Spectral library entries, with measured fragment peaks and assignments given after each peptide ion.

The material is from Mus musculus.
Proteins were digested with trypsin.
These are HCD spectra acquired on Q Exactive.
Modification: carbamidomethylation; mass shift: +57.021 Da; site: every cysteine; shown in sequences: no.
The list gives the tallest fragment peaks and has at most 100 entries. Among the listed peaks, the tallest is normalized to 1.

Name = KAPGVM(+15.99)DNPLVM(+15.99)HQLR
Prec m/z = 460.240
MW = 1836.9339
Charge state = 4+
#M/Z	intensity	Annotation
946.564	0.11
939.489	0.09
849.508	0.14
809.441	0.32
801.426	0.15
800.424	0.15
799.425	0.13	y_6
767.354	0.20
762.377	0.14	y_13-H2O 2+
750.380	0.28
736.428	0.38
735.426	0.34	y_6-CH4SO
722.406	0.09
708.391	0.43
701.356	0.20
700.355	0.15	y_5
695.316	0.09
661.332	0.11
653.312	0.14
636.357	0.42	y_5-CH4SO
635.354	0.14
631.320	0.12
595.300	0.08
574.263	0.12
553.319	0.41	y_4
552.251	0.11
534.266	0.08
523.739	0.20
516.256	0.30
506.286	0.34
505.785	0.27
505.284	0.19	y_8 2+
492.242	0.10
491.739	0.09
488.280	0.18
473.785	0.23
473.284	0.10	y_8-CH4SO 2+
472.287	0.10
469.222	0.17
457.257	0.09
453.281	0.39	b_5
450.224	0.21
441.217	0.11
437.257	0.09
436.224	0.27
432.749	0.34
431.242	0.08
425.286	0.10	a_5
416.260	0.25	y_3
405.224	0.29
393.140	0.13
389.213	0.10
376.688	0.09
375.223	0.21
362.689	0.11
354.213	0.21	b_4
343.190	0.10
342.856	0.09
337.186	0.15
334.176	0.12
325.186	0.11
322.187	0.28
309.192	0.08
302.879	0.09
291.133	0.10
288.203	0.19	y_2
277.164	0.11	y_4 2+
276.155	0.13
263.069	0.09
258.144	0.17
254.149	0.35
230.076	0.10
226.154	0.08
221.103	0.09
215.138	0.12
213.159	0.08
211.144	0.41
205.583	0.47
203.121	0.11
201.123	0.10
200.138	0.15	b_2
187.144	0.22
185.164	0.26
185.055	0.12
183.149	0.49
183.112	0.14	b_2-NH3
175.118	0.68	y_1
173.128	0.11
173.092	0.11
158.092	0.16	y_1-NH3
155.117	0.13
155.081	0.32
147.112	0.19
142.122	0.15
141.102	0.08
136.075	0.28
130.086	0.13
129.102	1.00
128.107	0.33
127.086	0.09
ID confidence: confident, 99%

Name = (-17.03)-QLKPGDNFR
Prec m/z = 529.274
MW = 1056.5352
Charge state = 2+
#M/Z	intensity	Annotation
705.328	0.69	y_6
688.302	0.03	y_6-NH3
687.320	0.03	y_6-H2O
645.297	0.01
622.316	0.01	b_6
608.276	0.09	y_5
551.255	0.03	y_4
450.270	0.03	b_4
436.229	0.09	y_3
417.215	0.04	y_7 2+
384.150	0.01	int(PGDN)
353.168	0.06	y_6 2+
322.186	0.01	y_2
302.870	0.02
270.107	0.01	int(PGD)
254.149	0.01	b_5 2+
242.185	0.02	int(LK)
240.133	0.01
221.066	0.03
204.431	0.20
197.127	0.04	a_2
175.118	0.06	y_1
171.112	0.01
158.091	0.02	y_1-NH3
155.080	0.01	int(PG)
147.112	0.03
143.117	0.01
136.075	0.02
130.086	0.02
129.102	1.00
129.065	0.01
120.080	0.05	imm(F)
110.071	0.03
104.107	0.01
102.055	0.03
101.107	0.01	imm(K)
101.071	0.01	imm(Q)
86.096	0.10	imm(L/I)
84.081	0.28	imm(K-NH3)
84.044	0.03	a_1
78.370	0.01
78.367	0.02
ID confidence: confident, 99%

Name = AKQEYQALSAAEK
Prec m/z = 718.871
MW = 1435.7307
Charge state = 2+
#M/Z	intensity	Annotation
1237.603	0.19	y_11
1220.577	0.13	y_11-NH3
1219.589	0.04	y_11-H2O
1159.518	0.06
1109.544	0.23	y_10
1095.520	0.11
1091.529	0.04	y_10-H2O
1031.521	0.10
1024.485	0.06
1019.509	0.03	b_9
980.502	0.28	y_9
962.432	0.03
961.415	0.05
960.425	0.06
943.462	0.04
896.426	0.20
869.402	0.03
832.428	0.10
817.438	0.12	y_8
813.390	0.16
800.415	0.07	y_8-NH3
749.393	0.16
748.362	0.04	b_6
710.359	0.02	p-NH3 2+
689.382	0.24	y_7
683.352	0.09	y_12 2+
650.328	0.12
645.798	0.04
636.787	0.03
620.305	0.03	b_5
618.343	0.14	y_6
610.300	0.13	y_11-H2O 2+
605.291	0.05
605.204	0.07
603.237	0.07
595.776	0.03
586.330	0.10
548.264	0.03
541.205	0.03
536.242	0.03
532.203	0.05
522.268	0.09
505.261	0.27	y_5
503.741	0.03
492.207	0.04	int(EYQA)
458.271	0.08
458.169	0.08
457.240	0.06	b_4
421.171	0.06	int(QEY)
418.228	0.12	y_4
414.196	0.05
404.144	0.02
403.160	0.05	int(QEY-H2O)
394.171	0.04
375.234	0.13
363.164	0.02	int(YQA)
347.191	0.13	y_3
347.137	0.11
330.111	0.18
328.197	0.19	b_3
311.170	0.04	b_3-NH3
310.186	0.06	b_3-H2O
302.875	0.03
292.128	0.06
288.201	0.04
285.154	0.07
283.139	0.03
277.084	0.12
276.154	0.11	y_2
267.144	0.04
266.112	0.04
259.074	0.37
258.144	0.10	y_2-H2O
258.108	0.09
241.081	0.04
240.133	0.05
238.118	0.04
230.112	0.05	int(SAA)
222.123	0.05
213.086	0.14
205.868	0.19
205.096	0.03
201.086	0.03
200.139	0.29	b_2
200.102	0.10
196.060	0.15
195.076	0.19
185.091	0.06
183.112	0.06	b_2-NH3
182.128	0.03	b_2-H2O
175.118	0.17
167.081	0.11
147.112	0.16	y_1
139.086	0.03
136.075	0.12	imm(Y)
130.086	0.10	y_1-NH3
129.102	1.00	y_1-H2O
129.065	0.03
102.055	0.04	imm(E)
101.071	0.08	imm(Q)
ID confidence: confident, 99%

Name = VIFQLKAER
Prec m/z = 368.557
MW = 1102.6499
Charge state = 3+
#M/Z	intensity	Annotation
1083.759	0.02
891.500	0.04	y_7
801.303	0.02
755.400	0.02
748.406	0.02
744.434	0.14	y_6
727.408	0.06	y_6-NH3
622.371	0.02
616.376	0.45	y_5
599.350	0.03	y_5-NH3
577.072	0.01
536.279	0.02
509.291	0.03
508.286	0.02
503.293	0.26	y_4
502.798	0.05	y_8 2+
446.255	0.23	y_7 2+
428.736	0.07
420.224	0.02
411.517	0.02
411.485	0.02
411.451	0.02
389.217	0.04	int(IFQ)
375.198	0.16	y_3
372.721	0.06	y_6 2+
364.208	0.14	y_6-NH3 2+
363.715	0.14	y_6-H2O 2+
358.619	0.01
350.229	0.01
345.820	0.02
324.159	0.02
304.161	0.02	y_2
302.876	0.04
302.645	0.01
296.164	0.02
278.818	0.02
278.162	0.03
276.133	0.20	int(FQ)
271.176	0.01
261.160	0.02	int(IF)
260.197	0.02
259.107	0.07
250.121	0.02
248.138	0.02	int(FQ-CO)
242.186	0.03	int(LK)
242.081	0.02
233.164	0.10	int(IF-CO)
225.123	0.02
220.926	0.02
214.155	0.02
213.159	0.04	b_2
206.300	0.03
206.292	0.05
206.284	0.05
206.275	0.04
206.263	0.20
206.250	0.03
198.127	0.02
197.128	0.03
196.143	0.02
192.065	0.25
187.108	0.01
185.164	0.33	a_2
185.156	0.01
183.399	0.01
176.153	0.02
176.019	0.02
175.118	0.19	y_1
174.148	0.03
173.128	0.04
165.102	0.22
158.092	0.03	y_1-NH3
157.133	0.06
156.705	0.01
147.112	0.07
136.075	0.04
130.086	0.06
130.050	0.02
129.102	0.18
129.065	0.02
128.107	0.02
121.653	0.01
120.081	0.70	imm(F)
118.933	0.01
116.070	0.02
115.086	0.03
112.087	0.04	imm(R-NH3)
110.071	0.04
107.984	0.01
104.107	0.06
102.055	0.03	imm(E)
101.071	0.07	imm(Q)
99.044	0.01
91.054	0.02
87.079	0.01
86.097	1.00	imm(L/I)
84.081	0.15	imm(K-NH3)
84.045	0.08	imm(E-H2O)
82.952	0.01
ID confidence: confident, 99%